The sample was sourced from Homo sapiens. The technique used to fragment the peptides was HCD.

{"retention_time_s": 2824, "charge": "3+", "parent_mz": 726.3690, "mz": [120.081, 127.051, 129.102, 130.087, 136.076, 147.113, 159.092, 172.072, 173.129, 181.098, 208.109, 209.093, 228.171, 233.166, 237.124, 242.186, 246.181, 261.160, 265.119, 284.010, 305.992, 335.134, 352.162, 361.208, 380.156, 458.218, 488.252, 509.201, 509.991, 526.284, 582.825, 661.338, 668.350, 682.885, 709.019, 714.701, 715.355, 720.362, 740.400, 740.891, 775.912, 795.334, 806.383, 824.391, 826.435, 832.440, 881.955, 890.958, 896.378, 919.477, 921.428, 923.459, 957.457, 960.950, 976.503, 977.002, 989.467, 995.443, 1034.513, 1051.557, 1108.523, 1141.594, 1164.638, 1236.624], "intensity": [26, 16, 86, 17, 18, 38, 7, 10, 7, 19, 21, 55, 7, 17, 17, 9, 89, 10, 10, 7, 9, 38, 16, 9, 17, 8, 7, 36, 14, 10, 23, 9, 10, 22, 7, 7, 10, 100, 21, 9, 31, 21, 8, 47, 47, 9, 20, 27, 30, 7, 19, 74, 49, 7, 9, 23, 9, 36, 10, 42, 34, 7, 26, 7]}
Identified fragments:
- y7, 923.46
- y8, 1051.56
- y8^2, 526.28
- y9, 1164.64
- y9^2, 582.83
- y11^2, 682.89
- y12^2, 740.40
- y13^2, 775.91
- y14^2, 826.44
- y15^2, 890.96
- y17^2, 976.50
- y8-NH3, 1034.51
- y15-H2O^2, 881.96
- b2-H2O, 208.11
- b2-NH3, 209.09
- b4-NH3, 380.16
- b5-NH3, 509.20
- b8-H2O, 795.33
- b9-H2O, 896.38
- b10-H2O, 995.44
- b11-H2O, 1108.52
- b12-H2O, 1236.62
- precursor-H2O^3, 720.36
- immonium Y, 136.08
Potential peptides:
- QPGNETADTVLKKLDEQYQ (90%)
Elemental formula: C93H149N25O35 | Monoisotopic mass: 2176.0648 Da | Mass error: +9.4 ppm | Cleavages seen: 9 of 18 | Species: Homo sapiens